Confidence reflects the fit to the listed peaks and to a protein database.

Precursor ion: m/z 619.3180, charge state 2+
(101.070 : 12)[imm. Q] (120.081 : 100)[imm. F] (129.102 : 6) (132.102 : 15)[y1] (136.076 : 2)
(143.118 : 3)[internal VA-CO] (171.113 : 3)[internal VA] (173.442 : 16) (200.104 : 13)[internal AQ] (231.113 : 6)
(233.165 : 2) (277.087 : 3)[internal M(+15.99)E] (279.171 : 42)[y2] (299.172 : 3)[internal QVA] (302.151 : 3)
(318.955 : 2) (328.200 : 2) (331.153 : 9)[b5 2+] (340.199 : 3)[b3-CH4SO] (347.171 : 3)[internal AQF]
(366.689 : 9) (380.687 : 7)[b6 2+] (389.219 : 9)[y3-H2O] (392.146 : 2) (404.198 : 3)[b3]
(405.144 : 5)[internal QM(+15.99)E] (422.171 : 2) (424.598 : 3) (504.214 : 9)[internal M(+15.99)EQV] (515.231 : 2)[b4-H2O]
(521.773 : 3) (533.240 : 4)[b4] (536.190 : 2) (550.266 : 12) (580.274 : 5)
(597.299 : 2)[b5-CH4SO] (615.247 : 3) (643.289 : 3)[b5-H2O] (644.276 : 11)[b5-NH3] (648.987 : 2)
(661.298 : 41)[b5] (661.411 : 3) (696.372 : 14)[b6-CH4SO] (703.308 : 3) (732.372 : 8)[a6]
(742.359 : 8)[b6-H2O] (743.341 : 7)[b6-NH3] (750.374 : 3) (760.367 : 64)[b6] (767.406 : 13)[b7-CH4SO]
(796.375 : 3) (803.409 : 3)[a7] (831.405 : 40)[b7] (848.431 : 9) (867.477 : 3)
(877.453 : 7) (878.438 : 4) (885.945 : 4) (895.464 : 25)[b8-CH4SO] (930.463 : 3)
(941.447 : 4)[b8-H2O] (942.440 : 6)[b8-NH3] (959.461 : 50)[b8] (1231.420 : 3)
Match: KQM(+15.99)EQVAQFL, 99%
Modifications: oxidation on M3; Formula: C54H88N14O17S; Calculated mass: 1236.6173 Da; Precursor error: +3.4 ppm; Intensity explained: 81%; Bond coverage: 7 of 9; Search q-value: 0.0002; Measured neutral mass: 1236.621 Da; Residues whose order the peaks leave open: K1-M3

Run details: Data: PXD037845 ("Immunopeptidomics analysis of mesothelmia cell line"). Source organism: Homo sapiens. The peptides went into the measurement without being digested by a protease. Spectra from Orbitrap Fusion.